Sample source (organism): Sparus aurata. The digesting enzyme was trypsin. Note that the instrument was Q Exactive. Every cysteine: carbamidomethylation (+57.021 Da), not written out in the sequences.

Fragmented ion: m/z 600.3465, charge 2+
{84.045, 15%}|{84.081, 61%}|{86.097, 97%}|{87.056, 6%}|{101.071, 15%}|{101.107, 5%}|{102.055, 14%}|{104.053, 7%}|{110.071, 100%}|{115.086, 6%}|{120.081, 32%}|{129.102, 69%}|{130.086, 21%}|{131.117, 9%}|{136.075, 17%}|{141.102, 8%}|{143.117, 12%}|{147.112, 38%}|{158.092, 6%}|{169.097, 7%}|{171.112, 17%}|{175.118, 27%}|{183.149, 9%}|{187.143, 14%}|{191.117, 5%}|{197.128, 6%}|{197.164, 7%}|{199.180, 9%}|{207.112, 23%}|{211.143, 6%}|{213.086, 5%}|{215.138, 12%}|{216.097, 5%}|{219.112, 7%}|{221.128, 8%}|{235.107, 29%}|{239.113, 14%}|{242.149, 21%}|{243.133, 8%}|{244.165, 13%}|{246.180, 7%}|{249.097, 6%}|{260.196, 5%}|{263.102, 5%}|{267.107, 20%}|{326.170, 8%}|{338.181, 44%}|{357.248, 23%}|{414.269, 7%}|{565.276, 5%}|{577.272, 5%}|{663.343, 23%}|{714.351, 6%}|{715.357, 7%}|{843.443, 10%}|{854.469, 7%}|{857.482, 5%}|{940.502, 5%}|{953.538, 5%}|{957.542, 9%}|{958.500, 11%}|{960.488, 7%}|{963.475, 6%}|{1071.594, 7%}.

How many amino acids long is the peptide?
10 residues.

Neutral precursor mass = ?
With 1.00728 as the proton mass, (m/z − 1.00728) × 2 = 1198.678 Da.

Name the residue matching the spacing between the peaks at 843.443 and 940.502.
The gap equals 97.059 and corresponds to proline (P), which has a residue mass of 97.053.

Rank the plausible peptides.
KLEETLEPLK
Posterior probability: 0.99

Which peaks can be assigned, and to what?
mz,ion
86.097,Imm-L/I
129.102,y1-H2O
84.081,Imm-K-NH3
147.112,y1
357.248,y3
130.086,y1-NH3
84.045,Imm-E-H2O
102.055,Imm-E
958.500,y8
843.443,b7
1071.594,y9
101.107,a1
260.196,y2
940.502,b8

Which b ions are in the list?
b7 and b8.

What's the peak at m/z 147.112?
The peak at m/z 147.112 comes from y1, that is, the last residue (K), charge 1+.

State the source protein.
Tripartite motif containing 35-12 (A0A671WZZ6), residues 131 to 140; number of other genes with the same peptide: 7.

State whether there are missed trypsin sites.
The number of missed sites is 1: after K1.